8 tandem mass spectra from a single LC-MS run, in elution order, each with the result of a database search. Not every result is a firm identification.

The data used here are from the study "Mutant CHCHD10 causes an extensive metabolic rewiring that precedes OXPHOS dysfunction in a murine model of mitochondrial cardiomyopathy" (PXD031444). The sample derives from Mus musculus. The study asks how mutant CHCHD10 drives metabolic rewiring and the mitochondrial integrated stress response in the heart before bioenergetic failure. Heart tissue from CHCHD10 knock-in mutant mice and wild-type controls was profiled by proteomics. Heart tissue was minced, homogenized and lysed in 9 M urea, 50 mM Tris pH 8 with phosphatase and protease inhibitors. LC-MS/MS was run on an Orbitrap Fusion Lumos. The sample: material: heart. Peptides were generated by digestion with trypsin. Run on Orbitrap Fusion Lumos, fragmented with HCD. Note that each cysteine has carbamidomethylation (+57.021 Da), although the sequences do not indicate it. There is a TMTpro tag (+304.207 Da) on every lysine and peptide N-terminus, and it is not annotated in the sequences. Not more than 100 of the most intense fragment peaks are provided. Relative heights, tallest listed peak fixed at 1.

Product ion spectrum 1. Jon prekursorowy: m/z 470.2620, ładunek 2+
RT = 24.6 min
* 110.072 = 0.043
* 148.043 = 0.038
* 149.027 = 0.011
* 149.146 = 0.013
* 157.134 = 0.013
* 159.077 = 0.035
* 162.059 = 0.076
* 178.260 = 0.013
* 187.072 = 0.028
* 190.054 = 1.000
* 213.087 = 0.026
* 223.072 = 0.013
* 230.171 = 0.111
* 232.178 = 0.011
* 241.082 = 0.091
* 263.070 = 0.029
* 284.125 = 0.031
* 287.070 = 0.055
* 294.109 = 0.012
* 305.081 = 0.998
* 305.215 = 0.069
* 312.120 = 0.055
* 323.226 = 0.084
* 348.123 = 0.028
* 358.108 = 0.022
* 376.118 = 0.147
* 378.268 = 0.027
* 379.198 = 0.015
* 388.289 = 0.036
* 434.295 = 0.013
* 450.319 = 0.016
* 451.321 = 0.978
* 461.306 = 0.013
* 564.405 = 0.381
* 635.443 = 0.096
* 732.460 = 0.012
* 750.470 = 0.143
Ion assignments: none made
Putative peptide: unknown

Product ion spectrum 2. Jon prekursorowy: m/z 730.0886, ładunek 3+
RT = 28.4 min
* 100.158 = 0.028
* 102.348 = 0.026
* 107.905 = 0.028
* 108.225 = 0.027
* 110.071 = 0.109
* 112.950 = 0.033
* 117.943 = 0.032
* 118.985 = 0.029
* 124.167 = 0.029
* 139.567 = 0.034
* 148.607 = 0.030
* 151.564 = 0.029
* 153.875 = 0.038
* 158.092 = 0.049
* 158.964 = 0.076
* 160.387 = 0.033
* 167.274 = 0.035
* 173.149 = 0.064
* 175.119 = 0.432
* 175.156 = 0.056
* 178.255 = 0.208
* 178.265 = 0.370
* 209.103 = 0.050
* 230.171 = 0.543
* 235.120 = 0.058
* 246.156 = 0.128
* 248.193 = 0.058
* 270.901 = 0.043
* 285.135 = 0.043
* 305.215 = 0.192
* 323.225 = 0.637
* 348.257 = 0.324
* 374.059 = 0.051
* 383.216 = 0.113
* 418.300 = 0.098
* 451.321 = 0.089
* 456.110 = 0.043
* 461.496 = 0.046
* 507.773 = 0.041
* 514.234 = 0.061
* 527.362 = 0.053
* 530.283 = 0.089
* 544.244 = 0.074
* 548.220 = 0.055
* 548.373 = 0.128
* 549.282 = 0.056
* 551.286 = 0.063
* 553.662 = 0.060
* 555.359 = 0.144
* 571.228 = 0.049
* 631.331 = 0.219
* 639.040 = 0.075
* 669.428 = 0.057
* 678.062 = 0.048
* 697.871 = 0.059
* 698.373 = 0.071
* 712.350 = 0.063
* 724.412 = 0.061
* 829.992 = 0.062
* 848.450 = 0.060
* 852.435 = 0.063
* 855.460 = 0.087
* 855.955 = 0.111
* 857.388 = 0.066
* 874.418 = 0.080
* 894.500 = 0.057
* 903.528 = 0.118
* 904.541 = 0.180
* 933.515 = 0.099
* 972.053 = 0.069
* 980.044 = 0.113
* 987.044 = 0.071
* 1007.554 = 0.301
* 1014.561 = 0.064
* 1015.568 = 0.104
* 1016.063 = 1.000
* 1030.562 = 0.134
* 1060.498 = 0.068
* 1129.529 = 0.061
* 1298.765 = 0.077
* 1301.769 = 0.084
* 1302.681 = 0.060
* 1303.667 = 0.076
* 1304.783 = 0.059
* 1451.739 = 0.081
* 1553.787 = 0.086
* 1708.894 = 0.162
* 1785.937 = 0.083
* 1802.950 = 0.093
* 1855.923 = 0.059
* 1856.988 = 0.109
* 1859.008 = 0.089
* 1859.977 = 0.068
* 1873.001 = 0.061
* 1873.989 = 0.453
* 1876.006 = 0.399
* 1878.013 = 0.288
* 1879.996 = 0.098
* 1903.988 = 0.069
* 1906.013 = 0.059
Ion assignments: none made
Putative peptide: unidentified

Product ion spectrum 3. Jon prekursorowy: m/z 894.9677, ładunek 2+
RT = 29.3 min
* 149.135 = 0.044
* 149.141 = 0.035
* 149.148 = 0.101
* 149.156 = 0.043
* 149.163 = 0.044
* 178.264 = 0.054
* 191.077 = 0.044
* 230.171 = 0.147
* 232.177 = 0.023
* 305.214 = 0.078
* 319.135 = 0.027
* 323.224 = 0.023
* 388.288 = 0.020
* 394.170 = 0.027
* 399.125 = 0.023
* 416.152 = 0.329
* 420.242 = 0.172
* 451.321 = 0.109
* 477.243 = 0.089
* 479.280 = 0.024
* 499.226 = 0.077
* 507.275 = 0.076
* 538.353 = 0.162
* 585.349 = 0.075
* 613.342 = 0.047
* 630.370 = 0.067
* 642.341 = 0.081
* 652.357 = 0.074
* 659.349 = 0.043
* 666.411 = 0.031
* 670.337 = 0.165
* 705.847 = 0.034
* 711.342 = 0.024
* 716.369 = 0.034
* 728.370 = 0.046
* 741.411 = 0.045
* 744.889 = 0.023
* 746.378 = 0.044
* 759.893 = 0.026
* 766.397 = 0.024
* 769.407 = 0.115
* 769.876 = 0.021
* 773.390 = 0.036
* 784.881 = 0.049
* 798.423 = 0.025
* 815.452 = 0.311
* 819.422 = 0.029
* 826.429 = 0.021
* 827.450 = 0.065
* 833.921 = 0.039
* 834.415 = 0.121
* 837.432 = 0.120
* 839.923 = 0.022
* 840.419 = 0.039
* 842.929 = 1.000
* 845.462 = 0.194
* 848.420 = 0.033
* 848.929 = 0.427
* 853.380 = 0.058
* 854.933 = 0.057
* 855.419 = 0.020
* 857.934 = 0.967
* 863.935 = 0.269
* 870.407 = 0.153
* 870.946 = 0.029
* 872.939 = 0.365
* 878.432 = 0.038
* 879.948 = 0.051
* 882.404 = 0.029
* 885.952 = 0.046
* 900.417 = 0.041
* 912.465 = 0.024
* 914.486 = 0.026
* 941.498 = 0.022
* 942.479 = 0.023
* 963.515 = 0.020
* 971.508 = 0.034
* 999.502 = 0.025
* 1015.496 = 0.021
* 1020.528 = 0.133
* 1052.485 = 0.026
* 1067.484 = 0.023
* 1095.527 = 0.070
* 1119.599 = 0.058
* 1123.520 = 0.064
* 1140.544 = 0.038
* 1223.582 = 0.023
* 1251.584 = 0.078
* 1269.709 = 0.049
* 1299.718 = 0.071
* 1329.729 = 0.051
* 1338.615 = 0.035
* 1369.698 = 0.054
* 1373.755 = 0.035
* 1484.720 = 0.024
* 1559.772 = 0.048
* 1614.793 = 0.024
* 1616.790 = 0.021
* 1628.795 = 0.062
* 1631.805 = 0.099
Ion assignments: none made
Putative peptide: not identified

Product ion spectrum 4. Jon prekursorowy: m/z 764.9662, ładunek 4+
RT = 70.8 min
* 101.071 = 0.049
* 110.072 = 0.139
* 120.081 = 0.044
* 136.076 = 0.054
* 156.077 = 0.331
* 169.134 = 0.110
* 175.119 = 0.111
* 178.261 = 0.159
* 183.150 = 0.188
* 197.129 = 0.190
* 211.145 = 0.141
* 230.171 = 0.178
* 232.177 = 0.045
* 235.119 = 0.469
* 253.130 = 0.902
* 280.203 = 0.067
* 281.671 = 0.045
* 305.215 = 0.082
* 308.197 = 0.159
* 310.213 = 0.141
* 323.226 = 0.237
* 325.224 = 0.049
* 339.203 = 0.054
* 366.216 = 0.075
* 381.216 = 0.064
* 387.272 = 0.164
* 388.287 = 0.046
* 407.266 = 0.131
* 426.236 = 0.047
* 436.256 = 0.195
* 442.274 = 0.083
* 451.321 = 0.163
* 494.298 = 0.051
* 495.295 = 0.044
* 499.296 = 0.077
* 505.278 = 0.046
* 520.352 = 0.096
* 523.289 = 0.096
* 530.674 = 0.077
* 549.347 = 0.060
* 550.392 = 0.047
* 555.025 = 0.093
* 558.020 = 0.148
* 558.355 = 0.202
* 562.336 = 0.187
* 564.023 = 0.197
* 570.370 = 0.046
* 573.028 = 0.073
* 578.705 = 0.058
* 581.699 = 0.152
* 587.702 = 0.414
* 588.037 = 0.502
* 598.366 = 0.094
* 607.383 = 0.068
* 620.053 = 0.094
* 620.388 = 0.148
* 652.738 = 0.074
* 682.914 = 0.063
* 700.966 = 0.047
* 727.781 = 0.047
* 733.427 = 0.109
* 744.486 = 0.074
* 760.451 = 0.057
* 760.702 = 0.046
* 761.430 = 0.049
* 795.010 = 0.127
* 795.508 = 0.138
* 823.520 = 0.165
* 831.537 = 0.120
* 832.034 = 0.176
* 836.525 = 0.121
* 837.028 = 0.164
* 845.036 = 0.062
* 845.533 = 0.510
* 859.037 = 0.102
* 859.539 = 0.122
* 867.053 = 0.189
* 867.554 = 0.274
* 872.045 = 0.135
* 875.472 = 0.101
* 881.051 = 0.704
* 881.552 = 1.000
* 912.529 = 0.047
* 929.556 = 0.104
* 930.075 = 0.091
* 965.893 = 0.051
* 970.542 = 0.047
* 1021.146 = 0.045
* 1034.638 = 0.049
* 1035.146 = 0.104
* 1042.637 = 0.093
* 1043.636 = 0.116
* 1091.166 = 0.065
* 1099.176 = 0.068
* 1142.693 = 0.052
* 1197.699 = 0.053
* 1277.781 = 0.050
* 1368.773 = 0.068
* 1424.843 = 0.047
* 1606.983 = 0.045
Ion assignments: none made
Putative peptide: no peptide assigned

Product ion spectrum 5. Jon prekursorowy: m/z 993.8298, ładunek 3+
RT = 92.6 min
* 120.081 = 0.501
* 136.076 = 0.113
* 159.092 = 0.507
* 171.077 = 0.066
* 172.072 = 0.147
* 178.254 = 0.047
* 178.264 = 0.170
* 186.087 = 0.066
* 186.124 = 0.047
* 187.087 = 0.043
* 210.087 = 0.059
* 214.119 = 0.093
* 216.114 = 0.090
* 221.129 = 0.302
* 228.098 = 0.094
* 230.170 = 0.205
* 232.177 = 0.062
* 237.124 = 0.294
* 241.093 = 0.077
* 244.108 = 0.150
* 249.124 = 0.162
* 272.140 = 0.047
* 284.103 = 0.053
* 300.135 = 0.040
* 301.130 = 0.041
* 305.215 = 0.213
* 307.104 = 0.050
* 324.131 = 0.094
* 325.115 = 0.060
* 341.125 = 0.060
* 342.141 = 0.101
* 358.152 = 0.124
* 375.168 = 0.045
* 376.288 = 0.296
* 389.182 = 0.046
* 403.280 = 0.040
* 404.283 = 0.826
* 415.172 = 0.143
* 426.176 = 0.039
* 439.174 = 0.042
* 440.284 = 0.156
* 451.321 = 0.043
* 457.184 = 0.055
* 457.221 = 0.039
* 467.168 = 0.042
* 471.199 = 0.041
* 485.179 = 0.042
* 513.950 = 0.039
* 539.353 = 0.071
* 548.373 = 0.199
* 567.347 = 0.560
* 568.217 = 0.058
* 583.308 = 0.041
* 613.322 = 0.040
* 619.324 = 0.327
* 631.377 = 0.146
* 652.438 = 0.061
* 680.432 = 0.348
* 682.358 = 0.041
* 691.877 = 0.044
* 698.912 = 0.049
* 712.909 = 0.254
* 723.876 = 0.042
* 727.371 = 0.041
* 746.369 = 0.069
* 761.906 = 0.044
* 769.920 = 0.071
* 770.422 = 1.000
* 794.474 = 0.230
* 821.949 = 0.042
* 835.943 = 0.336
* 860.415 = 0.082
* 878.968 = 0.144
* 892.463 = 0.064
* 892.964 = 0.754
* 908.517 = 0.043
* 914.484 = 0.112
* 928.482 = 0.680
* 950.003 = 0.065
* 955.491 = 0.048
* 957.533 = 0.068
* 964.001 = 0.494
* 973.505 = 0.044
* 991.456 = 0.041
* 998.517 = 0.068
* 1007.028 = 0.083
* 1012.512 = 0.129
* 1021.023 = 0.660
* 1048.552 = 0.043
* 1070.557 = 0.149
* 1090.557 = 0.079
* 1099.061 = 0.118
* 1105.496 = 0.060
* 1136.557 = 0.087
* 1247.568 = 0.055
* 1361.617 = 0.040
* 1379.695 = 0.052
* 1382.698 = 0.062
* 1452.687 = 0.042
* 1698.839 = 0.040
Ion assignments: none made
Putative peptide: unassigned

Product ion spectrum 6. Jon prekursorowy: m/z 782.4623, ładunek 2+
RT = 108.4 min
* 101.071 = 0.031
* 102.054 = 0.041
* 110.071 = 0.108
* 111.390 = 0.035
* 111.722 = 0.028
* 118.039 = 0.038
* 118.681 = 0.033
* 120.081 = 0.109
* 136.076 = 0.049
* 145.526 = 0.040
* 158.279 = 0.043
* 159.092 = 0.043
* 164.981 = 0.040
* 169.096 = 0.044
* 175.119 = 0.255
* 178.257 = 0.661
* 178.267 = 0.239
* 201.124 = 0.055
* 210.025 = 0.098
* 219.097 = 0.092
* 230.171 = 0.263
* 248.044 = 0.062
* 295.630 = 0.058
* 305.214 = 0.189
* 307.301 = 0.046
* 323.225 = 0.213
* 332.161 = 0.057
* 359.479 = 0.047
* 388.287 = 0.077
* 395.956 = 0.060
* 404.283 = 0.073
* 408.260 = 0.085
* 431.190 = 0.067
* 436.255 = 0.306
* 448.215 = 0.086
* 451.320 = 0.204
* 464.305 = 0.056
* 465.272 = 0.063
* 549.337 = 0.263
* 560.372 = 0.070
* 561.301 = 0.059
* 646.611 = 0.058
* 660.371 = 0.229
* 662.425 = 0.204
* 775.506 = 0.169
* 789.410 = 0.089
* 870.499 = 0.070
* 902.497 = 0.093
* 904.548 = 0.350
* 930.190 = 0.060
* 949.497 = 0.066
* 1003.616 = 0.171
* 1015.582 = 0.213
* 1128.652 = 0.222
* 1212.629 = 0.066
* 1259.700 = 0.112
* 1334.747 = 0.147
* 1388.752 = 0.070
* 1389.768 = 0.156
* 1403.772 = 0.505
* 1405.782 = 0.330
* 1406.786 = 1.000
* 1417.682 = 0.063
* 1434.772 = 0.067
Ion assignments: none made
Putative peptide: no peptide assigned

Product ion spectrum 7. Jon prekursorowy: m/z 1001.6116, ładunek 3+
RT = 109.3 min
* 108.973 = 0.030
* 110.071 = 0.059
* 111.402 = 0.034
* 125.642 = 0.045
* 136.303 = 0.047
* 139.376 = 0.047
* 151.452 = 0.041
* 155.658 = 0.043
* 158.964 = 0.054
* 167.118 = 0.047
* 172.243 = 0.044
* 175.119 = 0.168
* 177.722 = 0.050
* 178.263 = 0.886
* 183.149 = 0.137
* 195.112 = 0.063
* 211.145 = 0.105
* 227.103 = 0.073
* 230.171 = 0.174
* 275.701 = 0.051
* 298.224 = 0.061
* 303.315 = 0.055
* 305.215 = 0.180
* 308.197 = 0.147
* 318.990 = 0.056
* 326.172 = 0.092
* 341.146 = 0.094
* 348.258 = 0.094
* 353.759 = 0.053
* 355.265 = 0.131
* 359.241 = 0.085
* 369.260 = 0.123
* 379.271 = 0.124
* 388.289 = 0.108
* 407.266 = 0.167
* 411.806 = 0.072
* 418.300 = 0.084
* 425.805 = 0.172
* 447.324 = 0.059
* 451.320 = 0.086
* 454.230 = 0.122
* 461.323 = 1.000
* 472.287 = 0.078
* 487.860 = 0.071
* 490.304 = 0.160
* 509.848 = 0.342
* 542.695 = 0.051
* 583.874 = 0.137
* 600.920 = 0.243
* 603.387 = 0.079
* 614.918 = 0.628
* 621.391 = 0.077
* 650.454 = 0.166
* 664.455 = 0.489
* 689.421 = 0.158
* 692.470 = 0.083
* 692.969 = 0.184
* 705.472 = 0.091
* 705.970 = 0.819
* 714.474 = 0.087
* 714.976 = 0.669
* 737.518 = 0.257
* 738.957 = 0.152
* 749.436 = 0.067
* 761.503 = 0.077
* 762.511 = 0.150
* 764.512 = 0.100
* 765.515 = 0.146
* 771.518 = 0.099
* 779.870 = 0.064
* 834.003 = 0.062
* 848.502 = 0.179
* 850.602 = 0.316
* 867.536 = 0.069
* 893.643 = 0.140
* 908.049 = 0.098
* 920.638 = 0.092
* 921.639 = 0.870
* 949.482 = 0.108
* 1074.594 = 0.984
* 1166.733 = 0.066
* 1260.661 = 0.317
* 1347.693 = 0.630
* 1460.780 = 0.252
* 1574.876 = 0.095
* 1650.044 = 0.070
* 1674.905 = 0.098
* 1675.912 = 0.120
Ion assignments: none made
Putative peptide: no reliable match
Part of the spectrum fits: KLAPPLVTLLSGEPEVQYVALR, charge 3, m/z 1001.27; its peaks: y1 175.119, y3 359.241, y7 848.502, b2 850.602, b3 921.639, y9 1074.594, y11 1260.661, y12 1347.693, y13 1460.780, y15 1674.905

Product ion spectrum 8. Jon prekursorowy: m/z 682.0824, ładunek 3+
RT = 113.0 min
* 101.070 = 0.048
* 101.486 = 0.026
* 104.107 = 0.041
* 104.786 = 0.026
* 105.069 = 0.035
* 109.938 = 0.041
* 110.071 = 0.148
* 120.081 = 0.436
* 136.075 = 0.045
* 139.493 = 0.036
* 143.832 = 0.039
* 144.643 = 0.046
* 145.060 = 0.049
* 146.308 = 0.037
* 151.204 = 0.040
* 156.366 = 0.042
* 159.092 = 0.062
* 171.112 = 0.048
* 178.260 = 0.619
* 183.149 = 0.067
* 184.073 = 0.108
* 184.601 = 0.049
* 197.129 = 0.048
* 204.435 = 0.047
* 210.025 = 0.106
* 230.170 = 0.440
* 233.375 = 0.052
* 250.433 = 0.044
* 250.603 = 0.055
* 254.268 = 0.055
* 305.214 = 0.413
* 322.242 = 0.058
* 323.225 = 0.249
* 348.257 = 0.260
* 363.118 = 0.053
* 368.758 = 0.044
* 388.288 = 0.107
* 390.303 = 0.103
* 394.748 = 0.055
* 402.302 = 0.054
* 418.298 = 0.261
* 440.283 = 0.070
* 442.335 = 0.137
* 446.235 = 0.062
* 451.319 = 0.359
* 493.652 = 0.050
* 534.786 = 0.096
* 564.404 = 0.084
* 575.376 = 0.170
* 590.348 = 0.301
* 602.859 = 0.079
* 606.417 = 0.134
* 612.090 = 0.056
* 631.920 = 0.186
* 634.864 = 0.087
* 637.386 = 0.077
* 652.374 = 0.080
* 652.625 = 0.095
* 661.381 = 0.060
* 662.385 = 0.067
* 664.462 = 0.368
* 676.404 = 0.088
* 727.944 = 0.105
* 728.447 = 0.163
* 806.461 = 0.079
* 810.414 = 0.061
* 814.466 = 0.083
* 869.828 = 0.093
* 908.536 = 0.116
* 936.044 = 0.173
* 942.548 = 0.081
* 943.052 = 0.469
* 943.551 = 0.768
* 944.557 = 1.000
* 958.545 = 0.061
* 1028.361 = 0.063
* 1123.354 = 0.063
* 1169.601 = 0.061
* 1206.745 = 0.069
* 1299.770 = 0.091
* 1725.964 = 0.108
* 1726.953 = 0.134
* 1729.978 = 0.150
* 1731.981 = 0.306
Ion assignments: none made
Putative peptide: unidentified